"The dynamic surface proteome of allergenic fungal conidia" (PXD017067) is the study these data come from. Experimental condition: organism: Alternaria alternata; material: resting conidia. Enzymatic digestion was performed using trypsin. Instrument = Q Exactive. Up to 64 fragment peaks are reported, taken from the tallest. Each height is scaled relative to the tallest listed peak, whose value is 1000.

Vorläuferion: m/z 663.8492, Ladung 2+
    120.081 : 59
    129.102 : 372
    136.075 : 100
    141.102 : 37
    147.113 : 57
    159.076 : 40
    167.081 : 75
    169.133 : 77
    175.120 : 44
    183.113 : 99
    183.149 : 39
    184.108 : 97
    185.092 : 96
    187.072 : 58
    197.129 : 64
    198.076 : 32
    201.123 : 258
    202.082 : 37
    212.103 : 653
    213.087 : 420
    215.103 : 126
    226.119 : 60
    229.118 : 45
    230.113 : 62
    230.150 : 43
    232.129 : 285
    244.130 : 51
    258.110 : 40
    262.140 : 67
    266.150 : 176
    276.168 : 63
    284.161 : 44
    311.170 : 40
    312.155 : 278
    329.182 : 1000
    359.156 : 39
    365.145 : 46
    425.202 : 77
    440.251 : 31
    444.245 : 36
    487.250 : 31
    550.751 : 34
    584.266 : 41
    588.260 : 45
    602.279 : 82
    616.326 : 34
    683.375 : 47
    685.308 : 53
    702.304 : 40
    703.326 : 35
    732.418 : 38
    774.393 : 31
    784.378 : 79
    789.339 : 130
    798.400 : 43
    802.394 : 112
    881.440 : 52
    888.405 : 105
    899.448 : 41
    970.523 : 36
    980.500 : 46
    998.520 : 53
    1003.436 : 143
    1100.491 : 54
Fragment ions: y2 +NV 232.13, y3 +P 329.18, b2 +GE 187.07, b3 +A 258.11, b4 +T 359.16, b5 +K 487.25, b6 +D 602.28, b7 +T 703.33, b8 +V 802.39, b9 +P 899.45, b10 +V 998.52, y2-NH3 215.10, y3-H2O 311.17, y3-NH3 312.16, b6-H2O 584.27, b7-H2O 685.31, b8-H2O 784.38, b9-H2O 881.44, b10-H2O 980.50, a2 159.08, a3 230.11, a10 970.52, int(KDTV) 444.25
Leading candidate: GEATKDTVPVPNV
Confidence: 99%
Chemical formula: C57H95N15O21 | Explained intensity: 40% | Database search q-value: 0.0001 | Protein: 60S ribosomal protein (AA0117_g3753, A0A177DWF9) | Location: 13-25 | Specificity: one end was not made by the enzyme